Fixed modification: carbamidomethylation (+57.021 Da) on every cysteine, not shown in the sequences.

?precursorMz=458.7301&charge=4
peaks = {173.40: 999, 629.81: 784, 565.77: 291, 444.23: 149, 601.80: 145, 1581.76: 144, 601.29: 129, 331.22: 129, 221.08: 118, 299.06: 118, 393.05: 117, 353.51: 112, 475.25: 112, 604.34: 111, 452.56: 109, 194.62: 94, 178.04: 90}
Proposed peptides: {"HHTVVGAGADFFFDRR": "fairly high"}
Mods: none | Calculated mass: 1830.8914 Da | Precursor mass error: -0.1 ppm | Explained intensity: 46% | Bonds covered: 6 of 15 | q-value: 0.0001 | Precursor neutral mass: 1830.891 Da
Matched peaks:
- 331.22: y2
- 444.23: y6²⁺
- 475.25: b4
- 565.77: y9²⁺
- 601.29: y10²⁺
- 601.80: y10²⁺+i
- 629.81: y11²⁺

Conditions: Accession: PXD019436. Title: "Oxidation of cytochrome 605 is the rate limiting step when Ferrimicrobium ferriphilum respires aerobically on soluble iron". Taxon: Ferrimicrobium acidiphilum DSM 19497. Experimental condition: run type: fraction series; strain: DSM 19497; material: cells; fraction: basic reverse phase fraction 04. Digest: trypsin. Data were collected with HCD fragmentation on Orbitrap Fusion.